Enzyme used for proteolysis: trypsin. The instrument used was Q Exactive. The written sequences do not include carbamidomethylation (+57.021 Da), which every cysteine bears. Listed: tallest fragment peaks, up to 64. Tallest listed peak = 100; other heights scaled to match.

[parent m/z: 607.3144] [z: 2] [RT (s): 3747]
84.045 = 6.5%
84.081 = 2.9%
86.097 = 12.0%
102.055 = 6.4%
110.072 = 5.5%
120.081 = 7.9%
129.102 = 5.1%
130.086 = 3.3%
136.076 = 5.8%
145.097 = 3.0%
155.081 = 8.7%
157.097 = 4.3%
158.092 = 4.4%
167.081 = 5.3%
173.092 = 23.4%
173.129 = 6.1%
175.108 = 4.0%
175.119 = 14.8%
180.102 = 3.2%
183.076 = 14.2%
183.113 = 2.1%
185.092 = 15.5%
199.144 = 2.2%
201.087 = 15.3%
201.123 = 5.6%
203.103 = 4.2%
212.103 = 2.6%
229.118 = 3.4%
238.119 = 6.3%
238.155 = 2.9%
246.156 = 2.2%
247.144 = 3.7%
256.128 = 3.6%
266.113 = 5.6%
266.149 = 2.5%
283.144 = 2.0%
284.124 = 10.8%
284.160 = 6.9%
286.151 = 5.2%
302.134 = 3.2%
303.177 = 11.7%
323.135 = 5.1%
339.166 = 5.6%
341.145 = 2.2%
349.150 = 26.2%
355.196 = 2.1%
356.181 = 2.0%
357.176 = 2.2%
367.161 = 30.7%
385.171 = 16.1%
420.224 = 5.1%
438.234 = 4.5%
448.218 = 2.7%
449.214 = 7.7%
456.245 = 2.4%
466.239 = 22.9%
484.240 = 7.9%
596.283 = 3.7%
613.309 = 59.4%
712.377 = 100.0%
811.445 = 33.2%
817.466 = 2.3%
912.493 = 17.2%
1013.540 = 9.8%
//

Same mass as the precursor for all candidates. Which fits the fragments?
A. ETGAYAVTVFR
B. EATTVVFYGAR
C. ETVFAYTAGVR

EATTVVFYGAR, labeled B. Counting the matched b and y ions gives 1 for A, 11 for B and 1 for C.

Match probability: 99%
Assignments:
mz,ion
84.045,imm. E-H2O
102.055,a1
120.081,imm. F
136.076,imm. Y
158.092,y1-NH3
173.092,a2
173.129,int TV-CO
175.108,int TT-CO
175.119,y1
183.076,b2-H2O
183.113,int TV-H2O
185.092,int TT-H2O
199.144,int VV
201.087,b2
201.123,int TV
203.103,int TT
246.156,y2
247.144,int VF
284.124,b3-H2O
286.151,y3-NH3
302.134,b3
303.177,y3
385.171,b4-H2O
449.214,y4-NH3
466.239,y4
484.240,b5-H2O
596.283,y5-NH3
613.309,y5
712.377,y6
811.445,y7
912.493,y8
1013.540,y9